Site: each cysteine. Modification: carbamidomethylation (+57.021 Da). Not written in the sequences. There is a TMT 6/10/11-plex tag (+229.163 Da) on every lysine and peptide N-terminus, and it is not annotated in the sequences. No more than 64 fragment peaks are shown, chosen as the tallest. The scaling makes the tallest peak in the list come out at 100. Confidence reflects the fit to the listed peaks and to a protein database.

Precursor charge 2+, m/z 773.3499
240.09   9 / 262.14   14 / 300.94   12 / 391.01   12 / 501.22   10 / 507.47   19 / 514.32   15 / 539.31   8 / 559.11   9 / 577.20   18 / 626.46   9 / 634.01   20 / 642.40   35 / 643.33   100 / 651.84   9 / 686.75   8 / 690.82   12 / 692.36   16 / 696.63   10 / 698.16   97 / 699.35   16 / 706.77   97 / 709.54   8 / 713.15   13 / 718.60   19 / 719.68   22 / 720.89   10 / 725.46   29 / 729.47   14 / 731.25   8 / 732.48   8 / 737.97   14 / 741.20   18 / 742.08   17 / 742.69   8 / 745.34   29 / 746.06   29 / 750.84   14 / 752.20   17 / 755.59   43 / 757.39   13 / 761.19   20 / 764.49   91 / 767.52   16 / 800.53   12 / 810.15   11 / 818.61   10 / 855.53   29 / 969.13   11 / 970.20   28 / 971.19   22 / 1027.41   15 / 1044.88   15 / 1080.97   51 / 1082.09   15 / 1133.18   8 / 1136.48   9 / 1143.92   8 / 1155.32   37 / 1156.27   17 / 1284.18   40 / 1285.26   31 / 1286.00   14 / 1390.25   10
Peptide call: ALYDYDGQEQD
Chance of being right: 99%
Other possibilities: nothing close
Mods: only the fixed ones
Elemental formula: C64[13C]4H97N14[15N]O26
Calculated mass: 1544.6834 Da
Precursor mass error: +1.2 ppm
Bonds covered: 8 of 10
Order taken from the database: L2-Y3, Q10-D11
Labelled peaks:
| m/z | ion |
|---|---|
| 764.49 | parent-H2O++ |
| 1284.18 | b9+ |
| 1155.32 | b8+ |
| 1285.26 | b9+ M+1 |
| 970.20 | b6+ |
| 971.19 | b6+ M+1 |
| 577.20 | b3+ |
| 1156.27 | b8+ M+1 |
| 692.36 | b4+ |
| 1027.41 | b7+ |
| 262.14 | y2+ |
| 391.01 | y3+ |
| 690.82 | y6+ |
| 300.94 | b1+ |
| 969.13 | y8+ |
| 559.11 | b3-H2O+ |

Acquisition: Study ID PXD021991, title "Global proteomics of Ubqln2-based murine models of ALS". The study's record names Homo sapiens and Mus musculus. The sample: material: hippocampus; tmt channels: Ubqln2 knockout and wild type littermates mixed; method: TMT10-plex SPS-MS3, Orbitrap Fusion; fraction: 12. The digest was prepared with trypsin. Tandem mass spectra were obtained by CID. Low-resolution MS/MS; allow 0.5 m/z on fragment masses.